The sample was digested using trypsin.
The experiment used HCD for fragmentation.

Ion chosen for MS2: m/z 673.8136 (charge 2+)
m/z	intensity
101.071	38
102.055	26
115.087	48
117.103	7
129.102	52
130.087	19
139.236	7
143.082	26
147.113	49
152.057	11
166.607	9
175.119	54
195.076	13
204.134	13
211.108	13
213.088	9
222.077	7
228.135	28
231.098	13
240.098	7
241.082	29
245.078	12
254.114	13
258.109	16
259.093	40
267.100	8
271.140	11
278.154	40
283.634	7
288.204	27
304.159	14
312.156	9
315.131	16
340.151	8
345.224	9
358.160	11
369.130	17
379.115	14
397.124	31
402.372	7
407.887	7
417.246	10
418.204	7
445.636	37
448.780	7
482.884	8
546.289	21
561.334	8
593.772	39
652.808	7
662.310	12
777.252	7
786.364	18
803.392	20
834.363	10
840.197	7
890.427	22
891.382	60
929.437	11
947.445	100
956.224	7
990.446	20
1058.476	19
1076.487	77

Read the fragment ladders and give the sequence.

The 2+ precursor ion, m/z 673.8136, has neutral mass 1345.613 Da.

y ladder, starting at 19.018 for water plus a proton, read from the C-terminus:
y1 175.119: +156.101 = R
y2 288.204: +113.085 = L/I
y3 417.246: +129.042 = E
y4 546.289: +129.043 = E
y6 803.392: +257.103 = possibly A + W, or C(+57.02) + P, or E + Q
y7 890.427: +87.035 = S
y8 947.445: +57.018 = G
y9 1076.487: +129.042 = E
MH+ - last y ion: 270.13 = possibly N + R

b ladder from the N-terminus, baseline proton = 1.007:
b 143.082: +142.075 = a gap consistent with A + A
b 271.140: +128.058 = Q

From these steps alone: [142.075 Da]QEGS[257.103 Da]EELR. L stands for leucine or isoleucine, which have the same mass.

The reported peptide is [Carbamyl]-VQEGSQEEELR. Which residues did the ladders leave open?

The gap of 142.075 is [Carbamyl]-V, calculated 142.074.
The gap of 257.103 is QE, calculated 257.101.
Calculated mass 1345.611 Da; observed 1345.613 Da.

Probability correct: 0.99
Peak identities:
imm(Q) 101.07
imm(E) 102.06
a1+ 115.09
b1+ 143.08
y1+ 175.12
b2-NH3+ 254.11
b2+ 271.14
y2+ 288.20
int QEG 315.13
y3+ 417.25
y4+ 546.29
y10-H2O++ 593.77
y6-NH3+ 786.36
y6+ 803.39
y7+ 890.43
y8-H2O+ 929.44
y8+ 947.45
y9-H2O+ 1058.48
y9+ 1076.49